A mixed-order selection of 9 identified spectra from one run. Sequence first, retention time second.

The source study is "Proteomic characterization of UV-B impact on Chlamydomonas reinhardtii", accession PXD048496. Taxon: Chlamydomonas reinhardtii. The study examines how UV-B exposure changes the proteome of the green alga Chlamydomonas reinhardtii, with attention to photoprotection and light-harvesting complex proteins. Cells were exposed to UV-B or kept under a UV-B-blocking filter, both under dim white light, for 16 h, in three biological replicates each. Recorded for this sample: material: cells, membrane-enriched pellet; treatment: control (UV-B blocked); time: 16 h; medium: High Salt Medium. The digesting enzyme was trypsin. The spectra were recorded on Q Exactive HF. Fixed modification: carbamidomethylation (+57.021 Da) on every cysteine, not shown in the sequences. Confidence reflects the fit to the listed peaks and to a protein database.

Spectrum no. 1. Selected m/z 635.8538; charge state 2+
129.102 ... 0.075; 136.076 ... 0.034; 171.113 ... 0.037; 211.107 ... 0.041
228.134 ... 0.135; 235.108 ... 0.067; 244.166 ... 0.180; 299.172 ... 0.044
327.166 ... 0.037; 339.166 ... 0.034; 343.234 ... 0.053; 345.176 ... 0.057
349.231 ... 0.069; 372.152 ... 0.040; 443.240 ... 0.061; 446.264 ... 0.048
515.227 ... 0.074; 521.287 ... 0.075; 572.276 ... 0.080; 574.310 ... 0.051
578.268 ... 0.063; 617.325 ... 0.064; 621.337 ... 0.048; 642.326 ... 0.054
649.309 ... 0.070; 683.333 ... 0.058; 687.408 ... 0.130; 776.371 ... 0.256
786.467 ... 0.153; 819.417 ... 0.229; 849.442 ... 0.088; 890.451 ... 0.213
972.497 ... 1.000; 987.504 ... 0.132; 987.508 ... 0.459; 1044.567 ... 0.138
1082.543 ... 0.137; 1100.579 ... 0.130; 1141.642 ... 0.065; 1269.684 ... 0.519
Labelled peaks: y5 578.268 | y6 649.309 | y8 819.417 | y9 890.451 | y10 987.508 | y11 1100.579 | b2 171.113 | y1-H2O 129.102
Candidate: AVLPAGLAQESSK 99%
RT (min): 22.9

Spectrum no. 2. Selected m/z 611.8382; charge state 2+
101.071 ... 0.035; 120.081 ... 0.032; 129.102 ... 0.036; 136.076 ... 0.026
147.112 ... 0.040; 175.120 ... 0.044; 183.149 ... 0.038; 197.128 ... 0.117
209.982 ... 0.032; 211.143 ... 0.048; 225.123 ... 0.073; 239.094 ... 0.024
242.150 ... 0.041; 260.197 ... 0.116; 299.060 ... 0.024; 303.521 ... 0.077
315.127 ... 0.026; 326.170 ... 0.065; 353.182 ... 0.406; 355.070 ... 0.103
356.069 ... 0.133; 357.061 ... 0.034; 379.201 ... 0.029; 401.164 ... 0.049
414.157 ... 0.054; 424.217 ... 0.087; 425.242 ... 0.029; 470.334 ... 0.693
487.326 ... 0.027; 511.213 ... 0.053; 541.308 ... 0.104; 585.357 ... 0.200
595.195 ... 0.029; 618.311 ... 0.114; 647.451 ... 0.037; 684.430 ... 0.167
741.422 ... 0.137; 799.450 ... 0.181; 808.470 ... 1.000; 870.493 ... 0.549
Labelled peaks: y1 147.112 | y2 260.197 | y4 470.334 | y5 585.357 | y6 684.430 | y7 799.450 | y8 870.493 | b2 225.123 | b3 353.182 | b4 424.217 | y1-H2O 129.102 | a2 197.128 | internal PI-CO 183.149 | internal PI 211.143 | internal LQ 242.150 | internal DPI 326.170 | internal ADVD 401.164 | internal VDPI 425.242 | Q immonium 101.071
Candidate: (pyro)-QLQADVDPIIK 99%
RT (min): 55.7

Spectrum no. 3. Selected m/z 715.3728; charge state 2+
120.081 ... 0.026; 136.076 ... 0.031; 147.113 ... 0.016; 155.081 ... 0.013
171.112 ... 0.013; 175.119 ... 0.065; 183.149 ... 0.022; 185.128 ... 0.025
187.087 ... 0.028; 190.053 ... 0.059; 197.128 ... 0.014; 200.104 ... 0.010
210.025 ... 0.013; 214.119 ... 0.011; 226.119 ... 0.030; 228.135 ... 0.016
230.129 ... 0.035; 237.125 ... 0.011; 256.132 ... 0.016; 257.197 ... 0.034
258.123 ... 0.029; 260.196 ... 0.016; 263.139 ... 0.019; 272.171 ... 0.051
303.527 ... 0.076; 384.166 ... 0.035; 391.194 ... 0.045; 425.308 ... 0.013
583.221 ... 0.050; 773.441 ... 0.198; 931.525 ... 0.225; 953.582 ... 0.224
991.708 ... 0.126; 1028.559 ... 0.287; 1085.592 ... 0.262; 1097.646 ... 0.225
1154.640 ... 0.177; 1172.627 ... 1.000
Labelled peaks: y1 175.119 | y3 391.194 | y7 773.441 | y9 931.525 | y10 1028.559 | y11 1085.592 | y12 1172.627 | b2 258.123 | b4-H2O 384.166 | a2 230.129 | internal GP 155.081 | internal GL 171.112
Candidate: AWSGPGTGLLVSER 99%
RT (min): 44.8

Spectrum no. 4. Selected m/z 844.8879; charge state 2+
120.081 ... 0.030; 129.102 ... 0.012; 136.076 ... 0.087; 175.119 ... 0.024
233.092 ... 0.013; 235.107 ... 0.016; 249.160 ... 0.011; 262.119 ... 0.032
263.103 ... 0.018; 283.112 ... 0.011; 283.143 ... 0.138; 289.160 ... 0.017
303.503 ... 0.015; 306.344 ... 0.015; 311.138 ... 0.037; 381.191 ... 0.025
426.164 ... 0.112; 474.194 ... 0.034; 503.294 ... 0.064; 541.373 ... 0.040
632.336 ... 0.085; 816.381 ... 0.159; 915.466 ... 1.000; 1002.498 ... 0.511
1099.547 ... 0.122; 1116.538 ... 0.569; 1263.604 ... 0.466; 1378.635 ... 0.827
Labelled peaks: y1 175.119 | y2 289.160 | y4 503.294 | y5 632.336 | y7 915.466 | y8 1002.498 | y9 1116.538 | y10 1263.604 | y11 1378.635 | b2 311.138 | b3 426.164 | a2 283.143 | internal FD-CO 235.107 | internal FN 262.119 | internal FD 263.103 | F immonium 120.081 | Y immonium 136.076
Candidate: YFDFNSPWETLNR 99%
RT (min): 78.0

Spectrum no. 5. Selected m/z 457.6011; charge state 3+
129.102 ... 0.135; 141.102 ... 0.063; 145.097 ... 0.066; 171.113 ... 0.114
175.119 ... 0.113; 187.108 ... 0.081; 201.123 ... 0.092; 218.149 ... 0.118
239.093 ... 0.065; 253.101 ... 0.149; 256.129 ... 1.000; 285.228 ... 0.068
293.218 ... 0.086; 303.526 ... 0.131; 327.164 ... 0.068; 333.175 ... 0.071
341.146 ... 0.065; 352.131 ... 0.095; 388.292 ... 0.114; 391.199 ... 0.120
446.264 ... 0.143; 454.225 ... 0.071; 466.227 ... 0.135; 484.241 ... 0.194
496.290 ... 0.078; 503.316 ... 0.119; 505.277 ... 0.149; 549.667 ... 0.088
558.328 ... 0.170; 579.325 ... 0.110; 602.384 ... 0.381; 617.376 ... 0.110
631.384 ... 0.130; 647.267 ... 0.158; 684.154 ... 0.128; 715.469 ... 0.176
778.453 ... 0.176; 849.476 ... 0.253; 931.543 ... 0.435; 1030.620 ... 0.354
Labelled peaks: y3 388.292 | y4 503.316 | y5 602.384 | y6 715.469 | y8 931.543 | y9 1030.620 | y1-H2O 129.102 | a2 145.097 | internal PAVSE 484.241
Candidate: ATPAVSEIVDKLK 99%
RT (min): 45.8

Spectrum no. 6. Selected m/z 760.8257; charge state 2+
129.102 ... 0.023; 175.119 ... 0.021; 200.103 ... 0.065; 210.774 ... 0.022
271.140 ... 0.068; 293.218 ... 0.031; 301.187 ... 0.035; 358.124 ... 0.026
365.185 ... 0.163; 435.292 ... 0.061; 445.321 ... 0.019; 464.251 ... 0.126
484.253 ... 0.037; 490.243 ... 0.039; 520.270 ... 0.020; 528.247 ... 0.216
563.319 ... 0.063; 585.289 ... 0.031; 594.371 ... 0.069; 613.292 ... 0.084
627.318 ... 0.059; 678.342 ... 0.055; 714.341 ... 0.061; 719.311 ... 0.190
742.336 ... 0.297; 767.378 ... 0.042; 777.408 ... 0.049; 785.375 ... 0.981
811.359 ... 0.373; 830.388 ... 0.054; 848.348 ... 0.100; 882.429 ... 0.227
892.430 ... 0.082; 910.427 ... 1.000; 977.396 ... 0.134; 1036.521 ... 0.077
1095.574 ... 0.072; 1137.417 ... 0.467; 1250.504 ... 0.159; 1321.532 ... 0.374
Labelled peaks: y1 175.119 | y3 490.243 | y6 719.311 | y7 848.348 | y8 977.396 | y9 1137.417 | y10 1250.504 | y11 1321.532 | b2 200.103 | b3 271.140
Candidate: AQALCEEGGDWER 99%
RT (min): 18.0

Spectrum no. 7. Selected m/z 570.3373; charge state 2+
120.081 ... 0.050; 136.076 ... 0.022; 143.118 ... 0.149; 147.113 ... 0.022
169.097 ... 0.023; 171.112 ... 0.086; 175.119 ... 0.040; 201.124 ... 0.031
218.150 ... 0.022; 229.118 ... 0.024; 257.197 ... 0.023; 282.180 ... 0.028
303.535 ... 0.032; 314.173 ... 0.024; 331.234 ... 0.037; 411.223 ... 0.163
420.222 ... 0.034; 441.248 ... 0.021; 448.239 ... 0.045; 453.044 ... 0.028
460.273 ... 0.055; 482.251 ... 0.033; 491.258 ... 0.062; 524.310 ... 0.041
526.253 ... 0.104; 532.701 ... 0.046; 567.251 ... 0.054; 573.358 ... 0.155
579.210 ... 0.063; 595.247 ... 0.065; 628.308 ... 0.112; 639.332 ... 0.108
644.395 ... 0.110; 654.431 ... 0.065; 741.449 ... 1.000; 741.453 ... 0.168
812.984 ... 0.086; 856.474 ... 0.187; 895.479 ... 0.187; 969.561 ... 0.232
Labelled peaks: y1 147.113 | y2 218.150 | y3 331.234 | y4 460.273 | y5 573.358 | y6 644.395 | y7 741.449 | y8 856.474 | y9 969.561 | b2 171.112 | y2-NH3 201.124 | y8-NH3(2+) 420.222 | a2 143.118 | internal PA 169.097 | internal LD 229.118 | internal PAL 282.180 | internal ALE 314.173 | internal PALE 411.223 | internal PALEI 524.310
Candidate: GILDPALEIAK 99%
RT (min): 55.2

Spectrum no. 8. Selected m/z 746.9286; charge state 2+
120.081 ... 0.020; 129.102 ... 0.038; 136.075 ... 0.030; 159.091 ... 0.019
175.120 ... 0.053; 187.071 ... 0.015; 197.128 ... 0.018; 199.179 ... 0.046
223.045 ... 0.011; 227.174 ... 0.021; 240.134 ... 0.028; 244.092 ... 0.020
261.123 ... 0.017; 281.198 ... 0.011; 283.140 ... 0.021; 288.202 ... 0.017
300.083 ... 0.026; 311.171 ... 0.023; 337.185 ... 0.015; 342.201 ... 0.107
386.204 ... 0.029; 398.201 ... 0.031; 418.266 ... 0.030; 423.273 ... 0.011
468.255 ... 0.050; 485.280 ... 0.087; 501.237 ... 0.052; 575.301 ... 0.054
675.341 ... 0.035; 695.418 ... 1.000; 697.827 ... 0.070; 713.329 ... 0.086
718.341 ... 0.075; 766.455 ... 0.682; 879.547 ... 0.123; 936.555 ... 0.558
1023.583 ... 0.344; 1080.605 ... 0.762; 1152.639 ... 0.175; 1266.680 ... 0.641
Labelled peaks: y1 175.120 | y5 485.280 | y7 695.418 | y8 766.455 | y9 879.547 | y10 936.555 | y11 1023.583 | y12 1080.605 | y14 1266.680 | b2 227.174 | b3 342.201 | y5-NH3 468.255 | a2 199.179 | internal DA 187.071 | internal PAA 240.134 | internal DAG 244.092 | internal PAAA 311.171
Candidate: LLDAGSGLAPLPAAAR 99%
RT (min): 45.6

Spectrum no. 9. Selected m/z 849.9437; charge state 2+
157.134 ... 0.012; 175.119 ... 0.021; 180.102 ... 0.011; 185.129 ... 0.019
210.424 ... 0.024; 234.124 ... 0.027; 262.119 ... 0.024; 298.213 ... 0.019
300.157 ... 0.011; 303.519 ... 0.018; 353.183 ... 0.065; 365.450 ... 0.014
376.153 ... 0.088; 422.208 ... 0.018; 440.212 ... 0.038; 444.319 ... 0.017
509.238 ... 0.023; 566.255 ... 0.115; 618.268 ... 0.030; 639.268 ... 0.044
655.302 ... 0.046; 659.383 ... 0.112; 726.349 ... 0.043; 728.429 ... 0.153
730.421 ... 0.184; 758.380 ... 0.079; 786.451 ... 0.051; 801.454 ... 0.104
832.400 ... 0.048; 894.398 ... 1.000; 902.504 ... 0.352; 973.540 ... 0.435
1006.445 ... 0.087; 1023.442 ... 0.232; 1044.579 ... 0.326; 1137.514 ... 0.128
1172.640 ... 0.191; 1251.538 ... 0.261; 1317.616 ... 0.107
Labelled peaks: y1 175.119 | y7 659.383 | y8 730.421 | y9 801.454 | y10 902.504 | y11 973.540 | y12 1044.579 | y14 1172.640 | b3 353.183 | b4 440.212 | b7 655.302 | b8 726.349 | b4-H2O 422.208 | b5-H2O 509.238 | b6-H2O 566.255 | internal LA-CO 157.134 | internal LA 185.129
Candidate: (pyro)-QLQSSGAAATAAGAATLAR 99%
RT (min): 41.9